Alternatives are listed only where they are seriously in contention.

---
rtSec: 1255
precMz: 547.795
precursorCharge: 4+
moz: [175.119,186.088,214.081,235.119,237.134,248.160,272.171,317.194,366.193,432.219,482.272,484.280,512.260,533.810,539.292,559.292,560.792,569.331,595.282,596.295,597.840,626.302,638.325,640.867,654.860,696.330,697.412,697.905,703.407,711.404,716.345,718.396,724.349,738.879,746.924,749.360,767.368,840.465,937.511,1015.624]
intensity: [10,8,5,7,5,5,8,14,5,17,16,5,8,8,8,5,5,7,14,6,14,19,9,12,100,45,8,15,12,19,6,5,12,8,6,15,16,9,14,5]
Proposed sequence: REANRVQIVAGNIATYDAAR - 0.99
Modifications: none; Calculated mass: 2187.1509 Da; Bond coverage: 11 of 19; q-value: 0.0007; Neutral mass: 2187.151 Da; Order taken from the database: R1-I8
Annotated peaks:
m/z 175.119: y1
m/z 317.194: y3
m/z 432.219: y4
m/z 595.282: y5
m/z 696.330: y6
m/z 767.368: y7
m/z 484.280: b8(2+)
m/z 533.810: b9(2+)
m/z 569.331: b10(2+)
m/z 597.840: b11(2+)
m/z 654.860: b12(2+)
m/z 711.404: b13(2+)
m/z 746.924: b14(2+)
m/z 749.360: y7-18
m/z 186.088: internal AN
Likely also present: HVFQNLGDGTYNHSGSLAIR/4 at m/z 547.27, with b2 237.134, b4 512.260, b5 626.302, y7 703.407, y8 840.465

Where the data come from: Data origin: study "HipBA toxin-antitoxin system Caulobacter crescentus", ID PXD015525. Organism(s): Caulobacter vibrioides NA1000. Cells lysed by pressure disruption, TCA/acetone protein precipitation, Lys-C/trypsin digestion, SCX fractionation, Fe-IMAC phosphopeptide enrichment; nano-LC C18 reversed phase, Q Exactive data-dependent MS/MS, positive mode. Experimental condition: strain: NA1000; material: cells; genotype: wild type; time: exponential phase; medium: PYE; extract: SCX fraction, IMAC phosphopeptide enrichment. Digestion protease: trypsin. Instrument used: Q Exactive. Fragmentation used: HCD.